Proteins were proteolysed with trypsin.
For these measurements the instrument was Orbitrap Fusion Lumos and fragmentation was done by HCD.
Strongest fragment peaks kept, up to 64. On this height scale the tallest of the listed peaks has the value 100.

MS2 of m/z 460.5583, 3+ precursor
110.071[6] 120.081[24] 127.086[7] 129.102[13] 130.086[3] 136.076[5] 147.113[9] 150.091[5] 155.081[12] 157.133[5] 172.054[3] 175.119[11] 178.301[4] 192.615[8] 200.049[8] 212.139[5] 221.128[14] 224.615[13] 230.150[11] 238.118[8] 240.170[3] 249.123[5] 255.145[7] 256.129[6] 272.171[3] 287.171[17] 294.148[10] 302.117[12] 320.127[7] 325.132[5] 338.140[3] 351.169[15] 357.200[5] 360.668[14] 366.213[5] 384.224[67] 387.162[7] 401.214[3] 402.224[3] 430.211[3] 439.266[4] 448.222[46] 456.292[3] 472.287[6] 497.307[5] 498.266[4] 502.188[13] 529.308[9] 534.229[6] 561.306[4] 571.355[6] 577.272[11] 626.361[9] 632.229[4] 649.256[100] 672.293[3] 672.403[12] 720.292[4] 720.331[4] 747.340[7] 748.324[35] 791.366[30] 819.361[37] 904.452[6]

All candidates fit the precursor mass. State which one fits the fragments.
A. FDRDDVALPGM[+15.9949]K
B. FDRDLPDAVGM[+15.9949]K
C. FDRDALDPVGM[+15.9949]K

(A)
The counts of b and y ions that match are 12 for A, 4 for B and 4 for C.

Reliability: 98%
Peak labels: [(147.113, "y1"), (294.148, "y2"), (351.169, "y3"), (448.222, "y4"), (224.615, "y4^2"), (561.306, "y5"), (366.213, "y7^2"), (534.229, "b4"), (649.256, "b5"), (325.132, "b5^2"), (748.324, "b6"), (819.361, "b7"), (129.102, "y1-H2O"), (130.086, "y1-NH3"), (230.150, "y2-CH4SO"), (287.171, "y3-CH4SO"), (384.224, "y4-CH4SO"), (430.211, "y4-H2O"), (192.615, "y4-CH4SO^2"), (497.307, "y5-CH4SO"), (632.229, "b5-NH3"), (720.331, "a6"), (791.366, "a7"), (127.086, "int PG-CO"), (155.081, "int PG"), (302.117, "int PGM[+15.9949]"), (387.162, "int DRD"), (502.188, "int DRDD"), (120.081, "Imm-F")]